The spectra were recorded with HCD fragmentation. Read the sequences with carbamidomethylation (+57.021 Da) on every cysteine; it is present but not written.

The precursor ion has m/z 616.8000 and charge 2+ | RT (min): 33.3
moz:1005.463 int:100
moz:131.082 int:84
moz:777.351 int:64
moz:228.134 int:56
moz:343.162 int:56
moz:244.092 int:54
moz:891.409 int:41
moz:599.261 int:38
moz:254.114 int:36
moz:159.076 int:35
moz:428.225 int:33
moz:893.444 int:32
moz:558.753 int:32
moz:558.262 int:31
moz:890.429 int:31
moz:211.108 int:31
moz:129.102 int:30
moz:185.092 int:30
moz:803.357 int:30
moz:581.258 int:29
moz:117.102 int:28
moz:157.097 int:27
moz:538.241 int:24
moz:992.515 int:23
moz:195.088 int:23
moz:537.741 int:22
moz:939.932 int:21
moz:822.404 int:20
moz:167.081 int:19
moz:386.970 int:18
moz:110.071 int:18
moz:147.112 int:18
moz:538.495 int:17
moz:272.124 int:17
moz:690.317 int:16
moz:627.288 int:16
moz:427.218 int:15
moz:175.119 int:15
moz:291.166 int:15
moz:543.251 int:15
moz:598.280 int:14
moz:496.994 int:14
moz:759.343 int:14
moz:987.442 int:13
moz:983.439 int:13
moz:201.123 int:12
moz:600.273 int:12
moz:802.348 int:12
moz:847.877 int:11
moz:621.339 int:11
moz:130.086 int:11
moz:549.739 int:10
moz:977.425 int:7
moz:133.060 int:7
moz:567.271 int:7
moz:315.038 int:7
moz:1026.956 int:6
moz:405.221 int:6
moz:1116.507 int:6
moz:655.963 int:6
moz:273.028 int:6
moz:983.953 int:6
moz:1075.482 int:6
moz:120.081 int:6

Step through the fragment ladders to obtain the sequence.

Given a precursor m/z of 616.8000 and a charge of 2+, the neutral mass equals 1231.585 Da.

Start at 19.018 (water plus a proton) and follow the y series from the C-terminus:
y1 147.112: +128.094 = K
y3 291.166: +144.054 = maybe G + S; order not shown
y4 428.225: +137.059 = H
y5 543.251: +115.026 = D
y6 690.317: +147.066 = F
y7 777.351: +87.034 = S
y8 890.429: +113.078 = L/I
y9 1005.463: +115.034 = D
Subtracting the last y ion from MH+: 227.13 = maybe A + R, or L/I + N, or Q + V; order not shown

Take a proton (1.007) as the start and read the b series from the N-terminus:
b2 228.134: +227.127 = maybe A + R, or L/I + N, or Q + V; order not shown
b3 343.162: +115.028 = D

Partial sequence: [227.127 Da]DLSFDH[144.054 Da]K. L is written for L/I.

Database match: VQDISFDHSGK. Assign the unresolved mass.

227.127: VQ, 227.127 by calculation
144.054: SG, 144.053 by calculation
The peptide's calculated mass is 1231.583 Da.

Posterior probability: 0.99
Annotation: 110.071 (H immonium), 120.081 (F immonium), 129.102 (y1-H2O), 130.086 (y1-NH3), 147.112 (y1), 211.108 (b2-NH3), 228.134 (b2), 291.166 (y3), 343.162 (b3), 428.225 (y4), 543.251 (y5), 558.262 (y10-H2O^2), 558.753 (y10-NH3^2), 567.271 (y10^2), 690.317 (y6), 759.343 (y7-H2O), 777.351 (y7), 890.429 (y8), 1005.463 (y9)